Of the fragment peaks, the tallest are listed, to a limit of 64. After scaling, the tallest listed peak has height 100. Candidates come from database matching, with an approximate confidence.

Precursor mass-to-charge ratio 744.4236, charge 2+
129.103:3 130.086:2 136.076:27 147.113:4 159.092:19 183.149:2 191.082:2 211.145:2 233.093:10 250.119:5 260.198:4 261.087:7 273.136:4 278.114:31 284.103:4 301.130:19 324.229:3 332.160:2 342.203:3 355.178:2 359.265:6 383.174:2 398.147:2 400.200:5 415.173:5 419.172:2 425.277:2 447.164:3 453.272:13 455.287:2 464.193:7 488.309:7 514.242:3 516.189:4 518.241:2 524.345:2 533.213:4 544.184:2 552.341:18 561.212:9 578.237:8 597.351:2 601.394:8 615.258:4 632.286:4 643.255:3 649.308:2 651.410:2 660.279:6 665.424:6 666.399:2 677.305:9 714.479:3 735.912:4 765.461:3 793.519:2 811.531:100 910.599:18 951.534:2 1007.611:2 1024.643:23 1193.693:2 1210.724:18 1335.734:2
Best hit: YNWNVPILEVLK (confidence 99%)
PTMs: none
Theoretical neutral mass: 1486.8184 Da
Explained intensity: 87%
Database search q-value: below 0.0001
Organism: Methanococcus maripaludis
Measured neutral mass: 1486.833 Da
Order taken from the database: Y1-N2
Assignments: 129.103 (y1-H2O); 130.086 (y1-NH3); 136.076 (Y immonium); 147.113 (y1); 159.092 (W immonium); 183.149 (internal PI-CO); 211.145 (internal PI); 250.119 (a2); 260.198 (y2); 261.087 (b2-NH3); 273.136 (internal NW-CO); 278.114 (b2); 301.130 (internal NW); 324.229 (internal PIL); 342.203 (internal LEV); 359.265 (y3); 400.200 (internal WNV); 415.173 (internal NWN); 447.164 (b3-NH3); 453.272 (internal PILE); 455.287 (internal ILEV); 464.193 (b3); 488.309 (y4); 514.242 (internal NWNV); 552.341 (internal PILEV); 561.212 (b4-NH3); 578.237 (b4); 597.351 (y10-NH3 2+); 601.394 (y5); 649.308 (a5); 660.279 (b5-NH3); 665.424 (internal PILEVL); 677.305 (b5); 714.479 (y6); 735.912 (p-NH3 2+); 793.519 (y7-H2O); 811.531 (y7); 910.599 (y8); 1007.611 (y9-NH3); 1024.643 (y9); 1193.693 (y10-NH3); 1210.724 (y10)

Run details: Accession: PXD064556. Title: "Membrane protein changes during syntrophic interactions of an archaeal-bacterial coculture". Organisms in this study: Nitratidesulfovibrio vulgaris str. Hildenborough and Methanococcus maripaludis S2. Sample conditions: treatment: monoculture; material: whole cells; medium: CCMA medium, anaerobic, 37 °C; time: stationary phase. Proteolysis: trypsin. The spectra come from Orbitrap Exploris 480, and fragmentation was by HCD.